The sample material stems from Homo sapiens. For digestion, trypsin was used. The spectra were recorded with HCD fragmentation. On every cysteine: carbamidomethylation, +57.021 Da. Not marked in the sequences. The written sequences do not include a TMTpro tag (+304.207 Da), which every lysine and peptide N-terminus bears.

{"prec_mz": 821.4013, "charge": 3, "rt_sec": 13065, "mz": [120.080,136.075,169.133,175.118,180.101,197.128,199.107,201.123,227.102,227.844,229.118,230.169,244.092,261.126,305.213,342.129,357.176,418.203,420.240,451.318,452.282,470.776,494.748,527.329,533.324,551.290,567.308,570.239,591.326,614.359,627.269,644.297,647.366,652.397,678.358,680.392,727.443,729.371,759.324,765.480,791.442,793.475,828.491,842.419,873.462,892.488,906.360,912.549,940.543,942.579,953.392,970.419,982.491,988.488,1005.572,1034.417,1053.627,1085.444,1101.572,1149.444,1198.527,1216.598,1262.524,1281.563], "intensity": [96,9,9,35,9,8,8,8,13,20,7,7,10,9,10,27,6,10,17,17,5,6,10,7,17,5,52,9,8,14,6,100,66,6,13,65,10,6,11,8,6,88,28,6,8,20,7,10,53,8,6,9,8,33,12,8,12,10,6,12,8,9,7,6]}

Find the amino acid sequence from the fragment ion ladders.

The neutral mass of the precursor (m/z 821.4013, 3+) is 2461.182 Da.

The y-ion series, read from the C-terminus, with a start of 19.018 (water plus a proton):
y1 175.118: +156.100 = R
y3 418.203: +243.085 = maybe D + Q, or E + N, or G + W; order not shown
y5 644.297: +226.094 = maybe E + P; order not shown
y6 759.324: +115.027 = D
y7 906.360: +147.036 = M(+15.99)
y8 1034.417: +128.057 = Q
y9 1149.444: +115.027 = D
y10 1262.524: +113.080 = L/I
Remainder from the last y ion to MH+: 1199.67 = an unread stretch

b series (read from the N-terminus; start 1.007, a proton):
b1 452.282: +451.275 = F with the terminal +304.21
b2 567.308: +115.026 = D
b3 680.392: +113.084 = L/I
b4 793.475: +113.083 = L/I
b5 940.543: +147.068 = F
b6 1053.627: +113.084 = L/I

b 1053.627 plus y 1262.524 differs from the neutral mass plus two protons by 147.05 = M(+15.99)

That gives FDLLFLM[+15.9949]LDQM[+15.9949]D[gap 226.094][gap 243.085]R; these steps do not settle the rest. I and L are not distinguished.

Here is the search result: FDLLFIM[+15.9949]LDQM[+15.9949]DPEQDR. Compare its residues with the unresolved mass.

Gap 226.094 -> PE (226.095)
Gap 243.085 -> QD (243.086)
Calculated mass 2461.183 Da; observed 2461.182 Da.

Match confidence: confident, 99%
Peak identities:
175.118	y1
418.203	y3
644.297	y5
759.324	y6
906.360	y7
1034.417	y8
1149.444	y9
1262.524	y10
452.282	b1
567.308	b2
680.392	b3
793.475	b4
940.543	b5
1053.627	b6
627.269	y5-NH3
970.419	y8-CH4SO
1085.444	y9-CH4SO
1198.527	y10-CH4SO
652.397	a3
765.480	a4
912.549	a5
199.107	internal PE-CO
201.123	internal DL-CO
227.102	internal PE
229.118	internal DL
244.092	internal DQ
261.126	internal IM[+15.9949]
342.129	internal DPE
357.176	internal LDQ
120.080	imm(F)
305.213	intact tag